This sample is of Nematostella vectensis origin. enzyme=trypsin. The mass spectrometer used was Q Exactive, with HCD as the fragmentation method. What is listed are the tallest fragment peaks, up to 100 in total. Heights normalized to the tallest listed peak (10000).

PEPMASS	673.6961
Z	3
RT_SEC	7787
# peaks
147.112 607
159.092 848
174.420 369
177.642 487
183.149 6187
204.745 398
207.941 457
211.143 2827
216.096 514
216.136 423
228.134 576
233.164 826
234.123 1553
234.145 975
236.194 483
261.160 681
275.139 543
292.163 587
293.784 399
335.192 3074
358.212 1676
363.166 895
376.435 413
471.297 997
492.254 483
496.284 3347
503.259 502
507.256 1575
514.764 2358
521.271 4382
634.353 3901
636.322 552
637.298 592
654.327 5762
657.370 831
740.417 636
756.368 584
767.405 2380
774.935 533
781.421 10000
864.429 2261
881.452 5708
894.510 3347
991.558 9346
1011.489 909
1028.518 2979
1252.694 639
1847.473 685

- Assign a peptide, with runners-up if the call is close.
  1. KYSQFINFPIFLWTSK | 0.99

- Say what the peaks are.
  147.112: y1, 234.145: y2, 335.192: y3, 521.271: y4, 634.353: y5, 781.421: y6, 894.510: y7, 991.558: y8, 496.284: y8++, 292.163: b2, 507.256: b4, 654.327: b5, 767.405: b6, 881.452: b7, 1028.518: b8, 514.764: b8++, 216.136: y2-H2O, 159.092: y3-H2O++, 503.259: y4-H2O, 275.139: b2-NH3, 636.322: b5-H2O, 637.298: b5-NH3, 864.429: b7-NH3, 1011.489: b8-NH3, 183.149: internal PI-CO, 211.143: internal PI, 216.096: internal SQ, 228.134: internal IN, 233.164: internal FI-CO, 261.160: internal FI, 358.212: internal FPI, 363.166: internal SQF, 471.297: internal PIFL

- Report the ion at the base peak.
  Peak m/z 781.421 -> y6: the last 6 residues (FLWTSK), charge 1+.

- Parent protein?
  Histidine kinase/HSP90-like ATPase domain-containing protein (NEMVEDRAFT_v1g181671, A7RT97), residues 272 to 287.